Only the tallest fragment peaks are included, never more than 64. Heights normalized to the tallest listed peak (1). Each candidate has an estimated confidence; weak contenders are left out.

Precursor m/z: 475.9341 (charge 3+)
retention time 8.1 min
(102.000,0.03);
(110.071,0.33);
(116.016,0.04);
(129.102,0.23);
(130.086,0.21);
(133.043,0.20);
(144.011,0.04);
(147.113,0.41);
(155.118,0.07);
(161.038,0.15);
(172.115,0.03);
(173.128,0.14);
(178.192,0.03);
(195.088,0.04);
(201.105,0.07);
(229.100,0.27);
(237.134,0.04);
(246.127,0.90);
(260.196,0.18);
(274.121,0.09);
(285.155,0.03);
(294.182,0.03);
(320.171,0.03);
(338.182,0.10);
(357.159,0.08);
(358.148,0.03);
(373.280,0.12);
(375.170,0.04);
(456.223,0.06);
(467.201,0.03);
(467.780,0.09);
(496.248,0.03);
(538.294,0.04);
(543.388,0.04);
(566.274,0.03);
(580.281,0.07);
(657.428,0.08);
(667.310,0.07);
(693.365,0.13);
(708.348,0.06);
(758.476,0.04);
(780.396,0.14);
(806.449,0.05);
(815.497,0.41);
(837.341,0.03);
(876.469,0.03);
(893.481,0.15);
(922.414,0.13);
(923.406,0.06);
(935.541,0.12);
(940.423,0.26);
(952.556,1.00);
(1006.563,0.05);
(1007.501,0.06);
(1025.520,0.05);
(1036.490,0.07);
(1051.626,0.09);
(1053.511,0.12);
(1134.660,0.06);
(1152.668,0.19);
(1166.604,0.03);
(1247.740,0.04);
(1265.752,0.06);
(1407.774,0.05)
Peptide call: C(+57.02)ITVHGTNGLLIK
Match probability: 0.99
PTMs: carbamidomethylation on C1
Formula: C62H108N18O18S
Monoisotopic mass: 1424.7810 Da
Error: -0.3 ppm
Share of listed intensity explained: 74%
Backbone bonds with an ion: 12 of 12
Residues whose order the peaks leave open: none
Peaks accounted for: y9 = 952.556; a2 = 246.127; y8 = 815.497; y1 = 147.113; imm H = 110.071; b9 = 940.423; y1-H2O = 129.102; y1-NH3 = 130.086; a1 = 133.043; y11 = 1152.668; y2 = 260.196; b9-H2O = 922.414; b10 = 1053.511; y3 = 373.280; internal TVH = 338.182; b2 = 274.121; y9-H2O 2+ = 467.780; y10 = 1051.626; b3-H2O = 357.159; y6 = 657.428; b10-NH3 = 1036.490; b4-H2O = 456.223; y12 = 1265.752; b9-NH3 = 923.406; y11-H2O = 1134.660; a10 = 1025.520; y7 = 758.476; internal HG = 195.088; internal VH = 237.134; y5 = 543.388; b3 = 375.170; y12-H2O = 1247.740; internal NGL = 285.155; b11 = 1166.604; internal TVH-H2O = 320.171

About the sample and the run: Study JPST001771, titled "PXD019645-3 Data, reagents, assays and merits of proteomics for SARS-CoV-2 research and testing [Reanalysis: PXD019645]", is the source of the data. Sample details: material: cells. For digestion, trypsin was used. The mass spectrometer used for acquisition was Orbitrap Fusion Lumos.